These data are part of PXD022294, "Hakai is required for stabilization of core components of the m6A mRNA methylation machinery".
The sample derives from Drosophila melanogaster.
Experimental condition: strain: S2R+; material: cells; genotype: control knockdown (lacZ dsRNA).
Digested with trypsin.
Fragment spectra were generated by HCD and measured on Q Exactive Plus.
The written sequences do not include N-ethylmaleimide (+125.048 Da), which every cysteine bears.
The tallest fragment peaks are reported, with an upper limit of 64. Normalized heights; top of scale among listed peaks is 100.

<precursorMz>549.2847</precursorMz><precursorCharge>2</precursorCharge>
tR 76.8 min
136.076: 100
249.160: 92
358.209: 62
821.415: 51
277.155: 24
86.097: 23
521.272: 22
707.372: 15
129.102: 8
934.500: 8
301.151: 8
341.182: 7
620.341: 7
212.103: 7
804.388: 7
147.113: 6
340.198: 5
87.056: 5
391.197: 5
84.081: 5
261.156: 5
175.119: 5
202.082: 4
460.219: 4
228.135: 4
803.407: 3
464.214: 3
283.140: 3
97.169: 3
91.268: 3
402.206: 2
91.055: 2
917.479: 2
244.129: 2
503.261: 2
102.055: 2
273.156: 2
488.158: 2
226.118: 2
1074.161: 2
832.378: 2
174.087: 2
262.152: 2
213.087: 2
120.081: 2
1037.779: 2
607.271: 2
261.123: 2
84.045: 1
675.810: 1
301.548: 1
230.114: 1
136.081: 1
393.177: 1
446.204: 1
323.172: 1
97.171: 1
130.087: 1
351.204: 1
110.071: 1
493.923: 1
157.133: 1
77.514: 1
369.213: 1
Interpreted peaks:
147.113	y1
261.156	y2
358.209	y3
521.272	y4
620.341	y5
707.372	y6
821.415	y7
934.500	y8
277.155	b2
391.197	b3
129.102	y1-H2O
130.087	y1-NH3
244.129	y2-NH3
340.198	y3-H2O
341.182	y3-NH3
503.261	y4-H2O
803.407	y7-H2O
804.388	y7-NH3
402.206	y7-H2O²⁺
917.479	y8-NH3
460.219	b4-H2O
249.160	a2
174.087	internal NS-CO
202.082	internal NS
212.103	internal PN
228.135	internal LN
261.123	internal YP
283.140	internal NSV-H2O
301.151	internal NSV
464.214	internal NSVY
84.081	imm(K-NH3)
86.097	imm(L/I)
87.056	imm(N)
136.076	imm(Y)
Best candidate: YLNSVYPNK, high, 99%
Mods: none; Monoisotopic mass: 1096.5553 Da; Measured neutral mass: 1096.555 Da